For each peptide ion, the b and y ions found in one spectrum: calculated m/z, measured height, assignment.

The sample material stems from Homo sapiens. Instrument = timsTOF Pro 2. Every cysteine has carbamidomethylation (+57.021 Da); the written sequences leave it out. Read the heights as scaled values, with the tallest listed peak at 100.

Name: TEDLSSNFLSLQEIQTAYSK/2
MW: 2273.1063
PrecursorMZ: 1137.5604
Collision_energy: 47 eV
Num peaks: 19
346.124 45 b(3)
397.208 100 y(3)
468.245 71 y(4)
546.241 73 b(5)
569.293 26 y(5)
633.273 24 b(6)
697.352 12 y(6)
747.316 38 b(7)
810.436 24 y(7)
894.384 47 b(8)
939.478 12 y(8)
1007.468 24 b(9)
1067.537 10 y(9)
1094.500 20 b(10)
1180.621 11 y(10)
1207.584 20 b(11)
1267.653 10 y(11)
1380.737 48 y(12)
1641.848 10 y(14)

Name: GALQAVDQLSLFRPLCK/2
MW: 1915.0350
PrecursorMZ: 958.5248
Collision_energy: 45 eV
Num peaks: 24
242.150 64 b(3)
307.143 72 y(2)
370.208 55 b(4)
420.228 23 y(3)
441.246 66 b(5)
517.280 100 y(4)
540.314 50 b(6)
655.341 41 b(7)
673.381 66 y(5)
783.400 19 b(8)
820.450 54 y(6)
896.484 8 b(9)
933.534 20 y(7)
983.516 18 b(10)
1020.566 9 y(8)
1096.600 22 b(11)
1133.650 55 y(9)
1243.668 41 b(12)
1261.708 38 y(10)
1376.735 51 y(11)
1399.769 54 b(13)
1475.804 38 y(12)
1546.841 29 y(13)
1609.906 20 b(15)

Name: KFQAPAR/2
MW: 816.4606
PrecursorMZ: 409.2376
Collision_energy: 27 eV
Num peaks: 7
246.156 13 y(2)
276.171 42 b(2)
343.209 31 y(3)
414.246 100 y(4)
475.266 31 b(4)
542.305 43 y(5)
689.373 98 y(6)

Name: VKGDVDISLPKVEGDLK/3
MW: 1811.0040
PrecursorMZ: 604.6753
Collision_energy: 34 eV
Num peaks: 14
260.197 74 y(2)
443.256 58 y(8) 2+
561.288 36 y(5)
599.856 62 y(11) 2+
614.314 45 b(6)
660.356 100 y(6)
706.903 53 y(13) 2+
764.417 38 y(14) 2+
788.451 36 y(7)
792.928 31 y(15) 2+
856.975 48 y(16) 2+
885.504 51 y(8)
998.588 77 y(9)
1085.620 32 y(10)

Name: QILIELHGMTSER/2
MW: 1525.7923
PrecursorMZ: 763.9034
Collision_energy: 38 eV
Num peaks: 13
242.150 62 b(2)
355.234 27 b(3)
391.194 43 y(3)
468.318 100 b(4)
623.282 30 y(5)
680.303 57 y(6)
817.362 92 y(7)
847.504 49 b(7)
930.446 13 y(8)
1035.566 27 b(9)
1059.489 15 y(9)
1172.573 86 y(10)
1285.657 25 y(11)

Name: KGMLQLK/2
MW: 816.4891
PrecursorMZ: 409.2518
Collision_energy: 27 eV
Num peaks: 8
260.197 100 y(2)
388.255 49 y(3)
430.248 13 b(4)
501.340 60 y(4)
558.307 33 b(5)
632.380 72 y(5)
671.391 12 b(6)
689.401 34 y(6)

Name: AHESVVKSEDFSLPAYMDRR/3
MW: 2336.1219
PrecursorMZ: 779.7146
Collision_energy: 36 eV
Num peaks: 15
331.220 11 y(2)
425.178 26 b(4)
554.782 42 y(9) 2+
623.315 40 b(6)
628.316 76 y(10) 2+
857.914 63 y(14) 2+
907.449 100 y(15) 2+
908.441 74 y(7)
956.983 11 y(16) 2+
1000.499 62 y(17) 2+
1065.020 73 y(18) 2+
1082.511 62 b(10)
1229.580 12 b(11)
1255.625 13 y(10)
1429.696 12 b(13)

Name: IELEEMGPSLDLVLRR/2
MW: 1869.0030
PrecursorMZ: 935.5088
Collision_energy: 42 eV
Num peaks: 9
243.134 62 b(2)
485.261 16 b(4)
656.457 54 y(5)
745.344 46 b(6)
899.418 100 b(8)
1068.652 47 y(9)
1125.674 18 y(10)
1385.757 74 y(12)
1627.884 15 y(14)

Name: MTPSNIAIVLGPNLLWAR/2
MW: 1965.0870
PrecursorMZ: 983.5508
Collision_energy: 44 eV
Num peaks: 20
417.180 21 b(4)
432.235 42 y(3)
531.223 14 b(5)
545.319 15 y(4)
644.307 60 b(6)
715.344 34 b(7)
772.446 6 y(6)
828.428 40 b(8)
869.499 63 y(7)
926.521 71 y(8)
927.497 71 b(9)
1039.605 100 y(9)
1040.581 36 b(10)
1097.602 27 b(11)
1138.673 39 y(10)
1251.757 55 y(11)
1322.794 40 y(12)
1421.782 11 b(14)
1435.878 33 y(13)
1549.921 6 y(14)

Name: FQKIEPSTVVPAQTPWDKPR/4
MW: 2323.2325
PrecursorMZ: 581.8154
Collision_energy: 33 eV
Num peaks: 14
276.134 25 b(2)
372.208 28 b(6) 2+
399.716 19 y(6) 2+
400.267 27 y(3)
514.270 47 y(8) 2+
515.294 20 y(4)
598.315 100 y(10) 2+
646.356 22 b(5)
647.849 37 y(11) 2+
701.373 39 y(5)
798.426 10 y(6)
899.473 38 y(7)
1195.622 21 y(10)
1294.690 24 y(11)

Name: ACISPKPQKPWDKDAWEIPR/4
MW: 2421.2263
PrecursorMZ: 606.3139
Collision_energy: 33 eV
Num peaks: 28
232.075 9 b(2)
272.172 18 y(2)
345.159 70 b(3)
385.256 44 y(3)
386.211 22 y(6) 2+
432.191 31 b(4)
507.772 43 y(8) 2+
514.298 100 y(4)
565.285 42 y(9) 2+
647.342 33 b(11) 2+
658.325 19 y(10) 2+
700.378 65 y(5)
706.852 46 y(11) 2+
754.392 32 b(7)
770.899 48 y(12) 2+
771.415 38 y(6)
826.417 20 b(14) 2+
861.935 48 b(15) 2+
882.450 38 b(8)
883.455 53 y(14) 2+
886.442 27 y(7)
947.502 9 y(15) 2+
996.029 9 y(16) 2+
1010.545 53 b(9)
1014.537 10 y(8)
1129.564 74 y(9)
1315.643 9 y(10)
1412.696 32 y(11)

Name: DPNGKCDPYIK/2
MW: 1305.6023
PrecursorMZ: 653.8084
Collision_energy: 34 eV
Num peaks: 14
260.197 51 y(2)
327.130 28 b(3)
384.151 38 b(4)
423.260 66 y(3)
512.246 40 b(5)
520.313 100 y(4)
635.340 58 y(5)
672.277 13 b(6)
787.304 34 b(7)
795.371 42 y(6)
923.466 54 y(7)
980.487 52 y(8)
1047.420 52 b(9)
1094.530 20 y(9)

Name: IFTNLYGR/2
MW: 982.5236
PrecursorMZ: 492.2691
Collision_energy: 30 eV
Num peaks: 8
232.140 45 y(2)
261.160 35 b(2)
395.204 32 y(3)
476.250 59 b(4)
508.288 45 y(4)
622.331 82 y(5)
723.378 100 y(6)
870.447 90 y(7)